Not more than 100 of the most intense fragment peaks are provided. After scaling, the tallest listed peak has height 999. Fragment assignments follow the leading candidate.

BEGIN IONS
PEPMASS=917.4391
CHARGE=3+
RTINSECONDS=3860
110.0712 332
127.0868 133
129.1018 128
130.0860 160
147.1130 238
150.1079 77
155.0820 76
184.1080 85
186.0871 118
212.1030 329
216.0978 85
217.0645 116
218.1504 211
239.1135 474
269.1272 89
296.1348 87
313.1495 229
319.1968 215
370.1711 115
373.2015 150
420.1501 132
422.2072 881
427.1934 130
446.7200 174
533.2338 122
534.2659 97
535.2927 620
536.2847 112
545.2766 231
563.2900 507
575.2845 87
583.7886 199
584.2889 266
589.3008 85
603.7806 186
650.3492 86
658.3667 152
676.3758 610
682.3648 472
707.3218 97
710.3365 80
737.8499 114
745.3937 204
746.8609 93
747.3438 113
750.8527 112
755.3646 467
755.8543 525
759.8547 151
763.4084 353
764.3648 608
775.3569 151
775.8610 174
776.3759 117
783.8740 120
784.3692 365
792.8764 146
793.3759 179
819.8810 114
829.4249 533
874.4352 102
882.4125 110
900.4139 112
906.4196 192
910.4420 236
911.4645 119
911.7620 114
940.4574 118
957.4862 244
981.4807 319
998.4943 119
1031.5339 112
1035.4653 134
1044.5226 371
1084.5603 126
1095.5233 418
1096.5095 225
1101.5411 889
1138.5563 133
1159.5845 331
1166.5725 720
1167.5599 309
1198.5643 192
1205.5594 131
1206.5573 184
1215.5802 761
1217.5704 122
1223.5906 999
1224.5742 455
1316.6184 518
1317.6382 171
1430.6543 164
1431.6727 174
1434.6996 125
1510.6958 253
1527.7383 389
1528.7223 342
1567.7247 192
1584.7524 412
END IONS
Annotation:
mz,ion
147.1130,y1 +K
218.1504,y2 +A
319.1968,y3 +T
422.2072,y4 +C
535.2927,y5 +I
682.3648,y6 +F
829.4249,y7 +F
957.4862,y8 +Q
1044.5226,y9 +S
1101.5411,y10 +G
1215.5802,y11 +N
1316.6184,y12 +T
1430.6543,y13 +N
1527.7383,y14 +P
764.3648,y14^2+
1584.7524,y15 +G
792.8764,y15^2+
239.1135,b2 +HT
296.1348,b3 +G
563.2900,b6 +PGI
676.3758,b7 +L
763.4084,b8 +S
910.4420,b9 +M(ox)
981.4807,b10 +A
1095.5233,b11 +N
1166.5725,b12 +A
583.7886,b12^2+
1223.5906,b13 +G
1434.6996,b15 +PN
129.1018,y1-H2O
130.0860,y1-NH3
940.4574,y8-NH3
1198.5643,y11-NH3
707.3218,y13-NH3^2+
1510.6958,y14-NH3
755.3646,y14-H2O^2+
755.8543,y14-NH3^2+
1567.7247,y15-NH3
783.8740,y15-H2O^2+
784.3692,y15-NH3^2+
819.8810,y16-NH3^2+
545.2766,b6-H2O
658.3667,b7-H2O
745.3937,b8-H2O
373.2015,b8-H2O^2+
446.7200,b9-H2O^2+
1159.5845,b13-CH4SO
1205.5594,b13-H2O
1206.5573,b13-NH3
603.7806,b13-NH3^2+
759.8547,b16-NH3^2+
911.7620,precursor-NH3^3+
127.0868,int(GP-CO)
155.0820,int(GP)
184.1080,int(PN-CO)
186.0871,int(AN)
212.1030,int(PN)
216.0978,int(NT)
313.1495,int(PNT)
370.1711,int(GPNT)
427.1934,int(PNTN)
536.2847,int(QFFI)
110.0712,H immonium
584.2889,b12^2+ 13C
793.3759,y15^2+ 13C
Best hit: HTGPGILSM(ox)ANAGPNTNGSQFFICTAK - 99%
Mods: oxidation on M9
Chemical formula: C118H184N34O38S2
Calculated monoisotopic mass: 2749.2952 Da
Precursor mass error: +0.1 ppm
Explained intensity: 80%
Cleavages seen: 23 of 26
Residues the ladder does not order: H1-T2, P4-I6

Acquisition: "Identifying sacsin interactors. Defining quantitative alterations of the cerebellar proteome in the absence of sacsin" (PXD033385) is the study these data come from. The study covers Homo sapiens and Mus musculus. Experimental condition: strain: C57BL/6; material: cerebellum; genotype: Sacs knockout; extract: whole tissue lysate (8 M urea); method: Orbitrap Exploris 480. Enzyme: trypsin. Fragmentation: HCD.